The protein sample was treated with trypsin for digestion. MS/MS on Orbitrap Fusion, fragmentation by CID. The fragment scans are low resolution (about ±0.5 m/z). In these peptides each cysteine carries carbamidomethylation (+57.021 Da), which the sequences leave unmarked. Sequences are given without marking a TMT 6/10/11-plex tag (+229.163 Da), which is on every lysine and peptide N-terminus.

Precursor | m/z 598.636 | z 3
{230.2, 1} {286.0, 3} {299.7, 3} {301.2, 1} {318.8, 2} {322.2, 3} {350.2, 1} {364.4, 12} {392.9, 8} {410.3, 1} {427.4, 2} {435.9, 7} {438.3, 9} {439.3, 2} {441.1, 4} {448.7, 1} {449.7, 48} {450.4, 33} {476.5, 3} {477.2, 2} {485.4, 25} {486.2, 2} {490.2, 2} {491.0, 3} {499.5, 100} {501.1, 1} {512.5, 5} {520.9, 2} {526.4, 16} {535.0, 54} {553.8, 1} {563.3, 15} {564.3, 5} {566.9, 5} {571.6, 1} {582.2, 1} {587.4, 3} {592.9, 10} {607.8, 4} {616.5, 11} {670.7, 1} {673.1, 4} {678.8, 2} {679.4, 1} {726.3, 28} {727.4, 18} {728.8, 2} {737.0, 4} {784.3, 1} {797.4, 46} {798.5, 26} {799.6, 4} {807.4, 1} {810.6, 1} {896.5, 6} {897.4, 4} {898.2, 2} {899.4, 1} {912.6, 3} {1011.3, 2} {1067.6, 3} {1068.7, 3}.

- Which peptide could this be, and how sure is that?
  {"AHCEGNVAYIQFR": "almost certain"}

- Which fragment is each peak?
  299.7 [b3^2+], 322.2 [y2], 364.4 [b4^2+], 392.9 [b5^2+], 438.3 [b2], 439.3 [b2 iso1], 449.7 [b6^2+], 490.2 [b7-H2O^2+], 499.5 [b7^2+], 535.0 [b8^2+], 563.3 [y4], 564.3 [y4 iso1], 592.9 [prec-H2O^3+], 616.5 [b9^2+], 673.1 [b10^2+], 726.3 [y5], 737.0 [b11^2+], 797.4 [y6], 798.5 [y6 iso1], 896.5 [y7], 897.4 [y7 iso1], 1067.6 [y9]